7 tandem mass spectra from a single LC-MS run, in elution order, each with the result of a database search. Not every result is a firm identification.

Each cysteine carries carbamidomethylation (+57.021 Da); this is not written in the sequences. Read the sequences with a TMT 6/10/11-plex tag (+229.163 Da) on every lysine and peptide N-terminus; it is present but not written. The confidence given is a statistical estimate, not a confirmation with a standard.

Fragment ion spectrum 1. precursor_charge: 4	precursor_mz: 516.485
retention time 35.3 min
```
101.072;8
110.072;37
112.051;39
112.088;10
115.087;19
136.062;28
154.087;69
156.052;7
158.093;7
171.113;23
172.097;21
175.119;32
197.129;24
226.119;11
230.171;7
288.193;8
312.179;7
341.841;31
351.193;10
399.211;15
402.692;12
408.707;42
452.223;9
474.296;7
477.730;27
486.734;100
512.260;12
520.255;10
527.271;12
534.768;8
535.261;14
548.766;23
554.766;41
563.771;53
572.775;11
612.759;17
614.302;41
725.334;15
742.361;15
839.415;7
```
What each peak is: 175.119 y1 +R, 312.179 y2 +H, 399.211 y3 +S, 527.271 y4 +Q, 614.302 y5 +S, 742.361 y6 +Q, 839.415 y7 +P, 351.193 b4++, 408.707 b5++ +D, 452.223 b6++ +S, 612.759 b9++ +S[Phospho]PG, 158.093 y1-NH3, 725.334 y6-NH3, 486.734 b7-H3PO4++, 535.261 b8-H3PO4++, 563.771 b9-H3PO4++, 226.119 internal PQ, 101.072 Q immonium, 110.072 H immonium, 112.088 R-NH3 immonium, 230.171 whole tag
Best hit: GREEDSS[Phospho]PGPQSQSHR
Confidence in the match: highly likely
Elemental formula: C76[13C]4H129N27[15N]O34P; Calculated monoisotopic mass: 2061.9068 Da; Matched intensity: 53%

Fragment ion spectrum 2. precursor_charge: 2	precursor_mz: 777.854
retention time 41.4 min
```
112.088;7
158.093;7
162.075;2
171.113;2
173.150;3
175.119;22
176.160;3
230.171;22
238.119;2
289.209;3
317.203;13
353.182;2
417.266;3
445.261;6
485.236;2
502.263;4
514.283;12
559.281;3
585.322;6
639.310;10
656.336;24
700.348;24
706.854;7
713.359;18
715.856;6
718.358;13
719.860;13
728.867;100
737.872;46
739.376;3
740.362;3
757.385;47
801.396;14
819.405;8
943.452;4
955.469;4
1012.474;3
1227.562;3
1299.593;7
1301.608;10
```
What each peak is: 175.119 y1 +R, 502.263 y4 +PTE, 559.281 y5 +G, 656.336 y6 +P, 757.385 y7 +T, 943.452 y9 +AD, 317.203 b1 +S, 445.261 b2 +Q, 158.093 y1-NH3, 485.236 y4-NH3, 639.310 y6-NH3, 739.376 y7-H2O, 740.362 y7-NH3, 1012.474 y10-H3PO4, 514.283 b3-H3PO4, 585.322 b4-H3PO4, 700.348 b5-H3PO4, 801.396 b6-H3PO4, 955.469 b8-H3PO4, 289.209 a1, 417.266 a2, 728.867 precursor-H3PO4++, 353.182 internal TPGP, 112.088 R-NH3 immonium, 230.171 whole tag
Best hit: SQS[Phospho]ADTPGPTER
Confidence in the match: almost certain
Elemental formula: C57[13C]4H101N17[15N]O27P; Calculated monoisotopic mass: 1553.6926 Da; Matched intensity: 71%

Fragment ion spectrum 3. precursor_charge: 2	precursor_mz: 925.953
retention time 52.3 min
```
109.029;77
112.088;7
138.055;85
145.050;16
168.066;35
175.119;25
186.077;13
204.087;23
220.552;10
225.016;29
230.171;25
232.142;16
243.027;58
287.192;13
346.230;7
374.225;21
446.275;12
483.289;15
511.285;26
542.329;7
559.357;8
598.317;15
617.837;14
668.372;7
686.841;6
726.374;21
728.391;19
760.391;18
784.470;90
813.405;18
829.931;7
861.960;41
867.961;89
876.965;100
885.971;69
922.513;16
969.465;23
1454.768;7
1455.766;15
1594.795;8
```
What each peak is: 175.119 y1 +R, 232.142 y2 +G, 446.275 y4 +TL, 559.357 y5 +L, 784.470 y8 +PGA, 287.192 b1 +G, 374.225 b2 +S, 511.285 b3 +H, 598.317 b4 +S, 726.374 b5 +Q, 813.405 b6 +S, 542.329 y5-NH3, 969.465 b8-H3PO4, 346.230 a2, 483.289 a3, 876.965 precursor-H3PO4++, 112.088 R-NH3 immonium, 230.171 whole tag
Best hit: GSHSQSSS[Phospho]PGALTLGR
Confidence in the match: highly likely
Next best: GSHSQSS[Phospho]SPGALTLGR [less likely]
The doubt is over which residue is modified.
Elemental formula: C70[13C]4H125N23[15N]O29P; Calculated monoisotopic mass: 1849.8886 Da; Matched intensity: 40%

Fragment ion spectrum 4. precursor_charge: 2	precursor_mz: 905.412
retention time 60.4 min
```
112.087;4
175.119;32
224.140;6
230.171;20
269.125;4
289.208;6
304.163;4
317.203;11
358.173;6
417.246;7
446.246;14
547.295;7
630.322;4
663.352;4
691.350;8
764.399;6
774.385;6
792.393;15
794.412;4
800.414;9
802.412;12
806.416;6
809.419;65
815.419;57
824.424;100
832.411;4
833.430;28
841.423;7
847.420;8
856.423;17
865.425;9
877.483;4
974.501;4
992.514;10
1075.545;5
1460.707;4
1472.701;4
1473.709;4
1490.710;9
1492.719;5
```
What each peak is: 175.119 y1 +R, 304.163 y2 +E, 417.246 y3 +L, 317.203 b1 +S, 446.246 b2 +E, 547.295 b3 +T, 691.350 b5 +GS, 792.393 b6 +T, 992.514 b8 +IS, 774.385 b6-H2O, 974.501 b8-H2O, 1075.545 b9-CH4SO, 289.208 a1, 663.352 a5, 764.399 a6, 856.423 precursor-H3PO4++, 112.087 R-NH3 immonium, 230.171 whole tag
Best hit: SETGSTISM[Oxidation]S[Phospho]SLER
Confidence in the match: about even
Next best: SETGSTISM[Oxidation]SS[Phospho]LER [about even]; SETGSTIS[Phospho]M[Oxidation]SSLER [less likely]
The doubt is over which residue is modified.

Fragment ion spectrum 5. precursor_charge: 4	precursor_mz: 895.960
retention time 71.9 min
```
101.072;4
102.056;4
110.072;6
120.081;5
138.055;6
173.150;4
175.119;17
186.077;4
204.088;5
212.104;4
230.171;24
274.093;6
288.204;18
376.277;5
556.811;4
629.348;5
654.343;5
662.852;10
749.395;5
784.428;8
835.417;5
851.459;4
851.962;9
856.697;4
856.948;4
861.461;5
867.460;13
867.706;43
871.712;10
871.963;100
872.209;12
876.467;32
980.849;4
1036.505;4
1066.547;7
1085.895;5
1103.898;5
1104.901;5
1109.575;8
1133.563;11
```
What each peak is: 175.119 y1 +R, 288.204 y2 +I, 749.395 y6, 1036.505 y9 +GTE, 1133.563 y10 +P, 851.459 y13++ +PKN, 784.428 b5-H3PO4, 556.811 b8-H3PO4++, 662.852 b10-H3PO4++, 101.072 Q immonium, 102.056 E immonium, 120.081 F immonium, 230.171 whole tag
Best hit: S[Phospho]RQNSATRPDNTEIPKNPGTEGFQEIR
Confidence in the match: about even
Next best: SRQNS[Phospho]ATRPDNTEIPKNPGTEGFQEIR [less likely]; SRQNSAT[Phospho]RPDNTEIPKNPGTEGFQEIR [less likely]
The doubt is over which residue is modified.

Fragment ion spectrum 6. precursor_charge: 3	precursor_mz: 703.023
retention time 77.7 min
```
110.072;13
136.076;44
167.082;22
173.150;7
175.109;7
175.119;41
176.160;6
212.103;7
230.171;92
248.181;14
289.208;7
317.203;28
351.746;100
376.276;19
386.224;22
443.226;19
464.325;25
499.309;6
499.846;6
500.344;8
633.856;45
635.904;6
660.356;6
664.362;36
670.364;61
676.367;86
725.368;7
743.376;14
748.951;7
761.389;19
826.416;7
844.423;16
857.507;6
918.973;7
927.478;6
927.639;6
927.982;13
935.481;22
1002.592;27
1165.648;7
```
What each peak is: 175.119 y1 +R, 351.746 y4++ +GLK, 1002.592 y8, 1165.648 y9 +Y, 633.856 y10++ +T, 317.203 b1 +S, 857.507 y6-NH3, 386.224 b2-H3PO4, 499.309 b3-H3PO4, 743.376 b5-H3PO4, 844.423 b6-H3PO4, 289.208 a1, 670.364 precursor-H3PO4+++, 136.076 Y immonium, 230.171 whole tag
Best hit: SS[Phospho]LEDTYGAGDGLKR
Confidence in the match: highly likely
Elemental formula: C81[13C]8H146N21[15N]2O33P; Calculated monoisotopic mass: 2106.0400 Da; Matched intensity: 57%

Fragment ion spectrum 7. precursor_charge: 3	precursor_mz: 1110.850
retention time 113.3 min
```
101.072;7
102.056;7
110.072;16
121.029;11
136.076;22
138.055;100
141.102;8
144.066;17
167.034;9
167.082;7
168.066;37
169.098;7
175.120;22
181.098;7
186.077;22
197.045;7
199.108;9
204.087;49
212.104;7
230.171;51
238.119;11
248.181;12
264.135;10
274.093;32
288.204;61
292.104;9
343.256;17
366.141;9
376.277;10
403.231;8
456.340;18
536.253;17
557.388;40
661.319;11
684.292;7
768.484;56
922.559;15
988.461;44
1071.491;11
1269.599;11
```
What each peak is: 175.120 y1 +R, 288.204 y2 +L, 403.231 y3 +D, 661.319 y5 +EE, 988.461 y8 +PTE, 684.292 y11++ +PTT[Phospho], 343.256 b1 +L, 456.340 b2 +L, 557.388 b3 +T, 768.484 b5 +PN, 922.559 b7 +PG, 1071.491 y9-H3PO4, 536.253 y9-H3PO4++, 1269.599 y11-H3PO4, 141.102 internal PA-CO, 169.098 internal PA, 181.098 internal TP-H2O, 199.108 internal TP, 212.104 internal PN, 101.072 Q immonium, 102.056 E immonium, 136.076 Y immonium, 230.171 whole tag
Best hit: LLTPNPGYGTQVGTS[Phospho]PAPTT[Phospho]PTEEEDLR
Confidence in the match: less likely
Next best: LLTPNPGY[Phospho]GTQVGTSPAPTT[Phospho]PTEEEDLR [less likely]; LLTPNPGYGT[Phospho]QVGTSPAPTT[Phospho]PTEEEDLR [less likely]; LLTPNPGYGTQVGT[Phospho]SPAPTT[Phospho]PTEEEDLR [less likely]
The doubt is over which residue is modified.

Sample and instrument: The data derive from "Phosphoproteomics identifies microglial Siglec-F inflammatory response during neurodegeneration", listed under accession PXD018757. The sample was prepared from Mus musculus. Protease used: trypsin. Frag. method: HCD.